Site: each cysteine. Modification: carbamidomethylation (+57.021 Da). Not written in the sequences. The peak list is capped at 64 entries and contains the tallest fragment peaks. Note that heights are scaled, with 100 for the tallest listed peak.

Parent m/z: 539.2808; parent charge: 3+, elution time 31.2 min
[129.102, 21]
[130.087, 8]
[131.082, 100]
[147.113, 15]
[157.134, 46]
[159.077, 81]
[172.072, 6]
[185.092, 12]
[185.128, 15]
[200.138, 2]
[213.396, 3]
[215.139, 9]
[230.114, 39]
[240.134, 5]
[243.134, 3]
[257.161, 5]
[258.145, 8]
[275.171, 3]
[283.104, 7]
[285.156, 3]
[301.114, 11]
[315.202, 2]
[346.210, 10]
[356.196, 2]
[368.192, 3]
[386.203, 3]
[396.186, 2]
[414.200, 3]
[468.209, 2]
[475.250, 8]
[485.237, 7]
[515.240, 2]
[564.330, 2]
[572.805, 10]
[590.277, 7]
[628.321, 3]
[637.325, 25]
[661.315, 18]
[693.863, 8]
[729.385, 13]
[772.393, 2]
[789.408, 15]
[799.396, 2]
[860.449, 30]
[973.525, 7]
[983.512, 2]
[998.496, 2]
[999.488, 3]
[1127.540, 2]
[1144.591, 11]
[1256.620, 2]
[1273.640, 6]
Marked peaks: 147.113 [y1], 275.171 [y2], 346.210 [y3], 475.250 [y4], 590.277 [y5], 661.315 [y6], 789.408 [y7], 860.449 [y8], 973.525 [y9], 1144.591 [y11], 572.805 [y11²⁺], 1273.640 [y12], 637.325 [y12²⁺], 693.863 [y13²⁺], 729.385 [y14²⁺], 159.077 [b2], 230.114 [b3], 129.102 [y1-H2O], 130.087 [y1-NH3], 257.161 [y2-H2O], 258.145 [y2-NH3], 772.393 [y7-NH3], 386.203 [y7-H2O²⁺], 1256.620 [y12-NH3], 628.321 [y12-H2O²⁺], 131.082 [a2], 157.134 [int(AI-CO)], 172.072 [int(GN)], 185.128 [int(AI)], 200.138 [int(AK)], 215.139 [int(IE-CO)], 243.134 [int(IE)], 283.104 [int(EGN-H2O)], 285.156 [int(GNI)], 301.114 [int(EGN)], 356.196 [int(GNIA)], 414.200 [int(IEGN)]
Interpretation: SAAIEGNIAKADEAQK [99%]
Modifications: none | Molecular formula: C67H114N20O26 | Calculated mass: 1614.8213 Da | Matched intensity: 92% | Bond coverage: 13 of 15 | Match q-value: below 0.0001 | Precursor neutral mass: 1614.821 Da | Order not fixed by the main ion series: S1-A2, G6-N7

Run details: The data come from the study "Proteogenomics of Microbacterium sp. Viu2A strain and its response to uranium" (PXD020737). Organism of origin: Microbacterium sp. Recorded for this sample: strain: Viu2A. enzyme=trypsin. Run on Q Exactive HF.